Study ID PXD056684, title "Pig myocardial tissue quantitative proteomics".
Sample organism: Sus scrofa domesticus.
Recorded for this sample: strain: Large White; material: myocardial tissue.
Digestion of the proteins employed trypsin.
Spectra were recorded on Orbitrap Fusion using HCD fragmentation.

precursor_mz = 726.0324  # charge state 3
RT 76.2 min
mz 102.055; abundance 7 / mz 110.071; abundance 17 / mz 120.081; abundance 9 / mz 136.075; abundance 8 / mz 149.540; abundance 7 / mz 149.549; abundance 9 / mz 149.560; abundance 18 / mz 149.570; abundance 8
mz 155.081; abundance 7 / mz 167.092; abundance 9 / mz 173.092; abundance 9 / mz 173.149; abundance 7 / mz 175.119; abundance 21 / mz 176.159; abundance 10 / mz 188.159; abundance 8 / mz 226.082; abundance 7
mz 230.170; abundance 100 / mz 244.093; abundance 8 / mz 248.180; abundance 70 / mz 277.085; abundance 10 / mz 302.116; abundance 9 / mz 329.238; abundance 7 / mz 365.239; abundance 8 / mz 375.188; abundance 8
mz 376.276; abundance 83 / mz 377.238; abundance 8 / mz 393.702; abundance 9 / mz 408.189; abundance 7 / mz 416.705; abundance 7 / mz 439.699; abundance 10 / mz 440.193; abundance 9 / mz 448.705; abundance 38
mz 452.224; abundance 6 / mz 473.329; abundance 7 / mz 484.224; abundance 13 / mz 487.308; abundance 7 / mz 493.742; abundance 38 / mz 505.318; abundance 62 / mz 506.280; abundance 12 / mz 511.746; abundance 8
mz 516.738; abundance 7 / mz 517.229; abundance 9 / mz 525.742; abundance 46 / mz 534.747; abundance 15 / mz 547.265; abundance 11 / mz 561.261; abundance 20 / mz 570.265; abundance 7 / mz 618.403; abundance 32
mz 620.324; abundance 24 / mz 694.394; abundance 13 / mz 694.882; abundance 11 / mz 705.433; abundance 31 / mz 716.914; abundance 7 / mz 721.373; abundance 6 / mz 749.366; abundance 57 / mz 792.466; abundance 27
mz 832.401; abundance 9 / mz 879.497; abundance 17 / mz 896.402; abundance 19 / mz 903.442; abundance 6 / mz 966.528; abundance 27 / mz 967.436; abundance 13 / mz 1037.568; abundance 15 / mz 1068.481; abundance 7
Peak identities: 102.055 Imm-E, 120.081 Imm-F, 230.170 intact tag, 375.188 SSSL internal, 376.276 y1, 377.238 b1, 487.308 y2-H2O, 505.318 y2, 506.280 b2, 618.403 y3, 620.324 b3, 705.433 y4, 721.373 a4, 749.366 b4, 792.466 y5, 832.401 b5-CH4SO, 879.497 y6, 896.402 b5, 903.442 b6-CH4SO, 966.528 y7, 967.436 b6, 1037.568 y8, 1068.481 b7
Top candidate: (tmt)-FENEM(ox)ATAASSSSLEK(tmt)
Match confidence: very strong
Mods: a TMT 6/10/11-plex tag on the N-terminus, oxidation on M5 and a TMT 6/10/11-plex tag on K16; Molecular formula: C86[13C]8H152N20[15N]2O34S; Explained intensity: 51%; Bonds covered: 15 of 15; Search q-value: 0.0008; Neutral mass: 2175.075 Da; Specificity: one end was not made by the enzyme